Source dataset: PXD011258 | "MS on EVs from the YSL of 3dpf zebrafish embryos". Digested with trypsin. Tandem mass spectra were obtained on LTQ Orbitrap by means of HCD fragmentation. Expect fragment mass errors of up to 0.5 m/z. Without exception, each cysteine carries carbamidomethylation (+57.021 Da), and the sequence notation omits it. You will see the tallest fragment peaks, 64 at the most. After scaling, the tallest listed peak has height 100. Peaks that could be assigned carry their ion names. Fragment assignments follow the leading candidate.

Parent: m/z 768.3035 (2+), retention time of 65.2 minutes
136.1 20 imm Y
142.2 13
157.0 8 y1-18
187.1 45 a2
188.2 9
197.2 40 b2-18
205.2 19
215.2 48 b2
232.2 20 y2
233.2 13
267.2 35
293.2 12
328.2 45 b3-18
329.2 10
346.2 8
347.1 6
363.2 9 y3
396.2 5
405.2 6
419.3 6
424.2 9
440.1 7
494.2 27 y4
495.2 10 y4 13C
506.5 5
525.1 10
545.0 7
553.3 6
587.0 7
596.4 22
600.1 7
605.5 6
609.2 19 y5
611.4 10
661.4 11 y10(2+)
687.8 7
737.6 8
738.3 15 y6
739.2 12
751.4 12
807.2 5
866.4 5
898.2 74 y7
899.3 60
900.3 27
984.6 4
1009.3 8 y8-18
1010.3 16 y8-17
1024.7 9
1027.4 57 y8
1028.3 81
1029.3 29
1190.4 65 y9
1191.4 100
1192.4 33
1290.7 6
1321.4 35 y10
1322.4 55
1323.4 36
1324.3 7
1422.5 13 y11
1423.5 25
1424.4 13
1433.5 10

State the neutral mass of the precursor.
It comes to 1534.592 Da, via (m/z − 1.00728) × 2.

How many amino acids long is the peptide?
It contains 12 residues.

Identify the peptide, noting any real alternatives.
ITMYECEDMMGR
Probability correct: 0.99
Other possibilities: none

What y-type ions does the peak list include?
y2, y3, y4, y5, y6, y7, y8, y9, y10 and y11.

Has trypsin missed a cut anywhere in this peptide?
No missed sites.

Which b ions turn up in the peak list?
b2.

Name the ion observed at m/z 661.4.
At m/z 661.4 the ion is y10(2+), which denotes the last 10 residues (MYECEDMMGR), charge 2+.